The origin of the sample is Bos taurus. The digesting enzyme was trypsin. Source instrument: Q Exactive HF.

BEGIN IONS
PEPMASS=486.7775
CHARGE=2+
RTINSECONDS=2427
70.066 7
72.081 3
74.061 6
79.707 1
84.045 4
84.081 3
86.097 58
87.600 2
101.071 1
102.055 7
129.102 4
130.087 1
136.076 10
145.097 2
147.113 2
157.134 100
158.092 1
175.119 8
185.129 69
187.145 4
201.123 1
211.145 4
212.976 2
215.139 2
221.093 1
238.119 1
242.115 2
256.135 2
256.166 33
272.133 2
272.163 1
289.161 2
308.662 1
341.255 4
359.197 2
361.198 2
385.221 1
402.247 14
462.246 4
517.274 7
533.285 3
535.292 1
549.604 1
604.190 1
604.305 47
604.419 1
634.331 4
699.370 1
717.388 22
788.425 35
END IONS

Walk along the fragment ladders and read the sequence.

Neutral precursor mass: 971.540 Da, from m/z 486.7775 at charge 2+.

Start at 19.018 (water plus a proton) and follow the y series from the C-terminus:
y1 175.119: +156.101 = R
y2 289.161: +114.042 = N
y3 402.247: +113.086 = L/I
y4 517.274: +115.027 = D
y5 604.305: +87.031 = S
y6 717.388: +113.083 = L/I
y7 788.425: +71.037 = A
From the last y ion to the whole peptide (MH+): 184.12 = a gap, perhaps A + L/I

b series | from N-terminus | start H+ (1.007):
b2 185.129: +184.122 = a gap, perhaps A + L/I
b3 256.166: +71.037 = A

From these steps alone: [184.122]ALSDLNR. Mass does not tell L from I, so L stands for either.

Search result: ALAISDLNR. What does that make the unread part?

184.122 Da is AL, whose residues add up to 184.121.
Peptide mass: 971.540 Da (calculated).

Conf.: 99%
Assignments: 175.119 [y1] | 289.161 [y2] | 402.247 [y3] | 517.274 [y4] | 604.305 [y5] | 717.388 [y6] | 359.197 [y6^2] | 788.425 [y7] | 185.129 [b2] | 256.166 [b3] | 158.092 [y1-NH3] | 272.133 [y2-NH3] | 385.221 [y3-NH3] | 157.134 [a2] | 201.123 [int. IS] | 272.163 [int. AIS] | 86.097 [immonium L/I]